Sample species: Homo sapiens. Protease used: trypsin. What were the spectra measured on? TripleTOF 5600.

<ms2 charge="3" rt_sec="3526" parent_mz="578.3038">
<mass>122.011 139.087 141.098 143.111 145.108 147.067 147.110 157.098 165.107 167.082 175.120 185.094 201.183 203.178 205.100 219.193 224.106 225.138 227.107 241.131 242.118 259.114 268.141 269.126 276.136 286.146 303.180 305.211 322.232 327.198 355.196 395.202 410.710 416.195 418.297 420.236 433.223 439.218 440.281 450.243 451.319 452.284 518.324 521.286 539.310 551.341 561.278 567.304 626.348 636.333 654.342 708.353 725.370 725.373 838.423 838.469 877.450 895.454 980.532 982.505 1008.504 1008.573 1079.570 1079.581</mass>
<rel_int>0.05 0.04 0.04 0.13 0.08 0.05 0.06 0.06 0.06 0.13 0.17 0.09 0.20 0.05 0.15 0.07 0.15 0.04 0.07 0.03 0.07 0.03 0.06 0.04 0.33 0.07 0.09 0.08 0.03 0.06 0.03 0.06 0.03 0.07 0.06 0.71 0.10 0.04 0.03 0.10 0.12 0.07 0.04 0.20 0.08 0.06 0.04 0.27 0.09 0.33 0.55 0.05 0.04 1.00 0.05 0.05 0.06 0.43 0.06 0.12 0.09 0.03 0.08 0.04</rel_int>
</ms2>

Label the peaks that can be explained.
175.120: y1
303.180: y2
450.243: y3
521.286: y4
725.373: y6
838.469: y7
982.505: y9
1079.570: y10
420.236: b1
567.304: b2
654.342: b3
838.423: b5
895.454: b6
286.146: y2-NH3
433.223: y3-NH3
561.278: y5-NH3
708.353: y6-NH3
636.333: b3-H2O
877.450: b6-H2O
539.310: a2
626.348: a3
157.098: internal-SP-CO
167.082: internal-SP-H2O
185.094: internal-SP
205.100: internal-FG
276.136: internal-FQ
355.196: internal-PSGI

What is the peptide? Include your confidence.
[iTRAQ8plex]-DFSPSGIFGAFQR
Match probability: 0.99
Could also be: none

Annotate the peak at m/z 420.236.
The peak at m/z 420.236 is assigned to b1, which represents the first residue (D), charge 1+.

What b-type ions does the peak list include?
b1, b2, b3, b5 and b6.